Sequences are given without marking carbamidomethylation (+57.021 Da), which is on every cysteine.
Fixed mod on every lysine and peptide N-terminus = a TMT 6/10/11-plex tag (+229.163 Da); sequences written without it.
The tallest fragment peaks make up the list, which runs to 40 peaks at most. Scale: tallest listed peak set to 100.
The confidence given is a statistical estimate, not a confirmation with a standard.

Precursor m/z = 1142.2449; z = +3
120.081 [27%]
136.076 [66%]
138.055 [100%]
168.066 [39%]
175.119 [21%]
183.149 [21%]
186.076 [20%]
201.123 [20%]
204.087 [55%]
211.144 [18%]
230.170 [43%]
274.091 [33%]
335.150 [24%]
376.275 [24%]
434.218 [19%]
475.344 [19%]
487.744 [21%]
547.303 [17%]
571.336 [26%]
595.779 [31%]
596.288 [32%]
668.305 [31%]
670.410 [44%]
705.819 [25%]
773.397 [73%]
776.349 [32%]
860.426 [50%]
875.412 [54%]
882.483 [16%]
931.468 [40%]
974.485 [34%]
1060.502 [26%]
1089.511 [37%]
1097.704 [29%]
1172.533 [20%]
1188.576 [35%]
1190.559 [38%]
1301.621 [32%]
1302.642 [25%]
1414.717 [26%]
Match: ECQEVVDTYGSSILSILLQEASPELVCR (confidence 99%)
Formula: C144[13C]4H243N36[15N]O51S2
Theoretical neutral mass: 3423.7105 Da
Precursor mass error: +0.7 ppm
Matched intensity: 47%
Cleavages seen: 14 of 27
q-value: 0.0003
Measured neutral mass: 3423.713 Da
Matched peaks:
175.119	y1
335.150	y2
434.218	y3
547.303	y4
773.397	y6
860.426	y7
931.468	y8
1060.502	y9
1188.576	y10
776.349	b4
875.412	b5
974.485	b6
1089.511	b7
1190.559	b8
201.123	internal-SI
136.076	immonium Y
230.170	whole tag

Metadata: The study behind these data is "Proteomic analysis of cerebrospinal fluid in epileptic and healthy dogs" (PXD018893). The sample comes from Canis lupus familiaris. Cerebrospinal fluid proteomes of healthy dogs, dogs with idiopathic epilepsy with or without antiepileptic medication, and dogs with seizures due to structural brain abnormalities were compared. Individual samples were TMT-labelled and multiplexed with a pooled internal standard. Sample conditions: material: cerebrospinal fluid. Digestion: trypsin. The spectra were recorded on Q Exactive Plus.